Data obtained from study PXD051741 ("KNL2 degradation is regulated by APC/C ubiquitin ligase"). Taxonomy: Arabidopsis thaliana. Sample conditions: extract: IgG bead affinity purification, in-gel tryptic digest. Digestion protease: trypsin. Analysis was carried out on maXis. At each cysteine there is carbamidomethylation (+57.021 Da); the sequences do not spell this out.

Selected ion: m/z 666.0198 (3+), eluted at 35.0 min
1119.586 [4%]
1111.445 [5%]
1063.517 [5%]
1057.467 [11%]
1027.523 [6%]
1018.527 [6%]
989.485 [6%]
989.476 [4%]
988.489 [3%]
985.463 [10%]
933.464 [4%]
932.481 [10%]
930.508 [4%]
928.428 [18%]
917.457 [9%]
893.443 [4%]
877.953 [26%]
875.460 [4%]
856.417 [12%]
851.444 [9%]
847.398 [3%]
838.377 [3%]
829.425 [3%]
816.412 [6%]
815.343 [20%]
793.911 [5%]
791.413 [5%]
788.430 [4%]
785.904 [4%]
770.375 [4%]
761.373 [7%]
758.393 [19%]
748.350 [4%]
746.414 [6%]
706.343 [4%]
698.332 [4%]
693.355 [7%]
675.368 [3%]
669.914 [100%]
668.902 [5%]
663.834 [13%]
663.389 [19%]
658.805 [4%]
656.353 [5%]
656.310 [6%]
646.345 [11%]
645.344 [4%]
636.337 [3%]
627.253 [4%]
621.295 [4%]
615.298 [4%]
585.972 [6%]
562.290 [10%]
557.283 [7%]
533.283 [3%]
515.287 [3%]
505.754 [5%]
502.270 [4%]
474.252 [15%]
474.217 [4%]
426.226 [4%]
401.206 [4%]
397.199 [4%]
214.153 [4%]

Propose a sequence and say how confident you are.
QLPAAPEVATSNAALSN[+0.9840]GKR
ID confidence: very likely, 95%

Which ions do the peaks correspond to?
214.153 = a2, 562.290 = y5, 636.337 = y13-H2O(2+), 645.344 = y13(2+), 675.368 = y6, 746.414 = y7, 758.393 = y15(2+), 788.430 = b8-H2O, 793.911 = y16(2+), 829.425 = y17(2+), 877.953 = y18(2+), 1018.527 = y10, 1119.586 = y11

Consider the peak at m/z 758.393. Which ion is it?
m/z 758.393 = y15(2+); the last 15 residues (PEVATSNAALSNGKR), charge 2+.

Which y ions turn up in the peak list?
y5, y6, y7, y10, y11, y13, y15, y16, y17 and y18.

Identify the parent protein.
Pre-mRNA-processing factor 19 homolog 1 (PRP19A, Q94BR4), residues 135 to 154 (other genes whose proteins hold it: 3).

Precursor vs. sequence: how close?
Referenced to the computed m/z of 666.0201, the error is -0.5 ppm.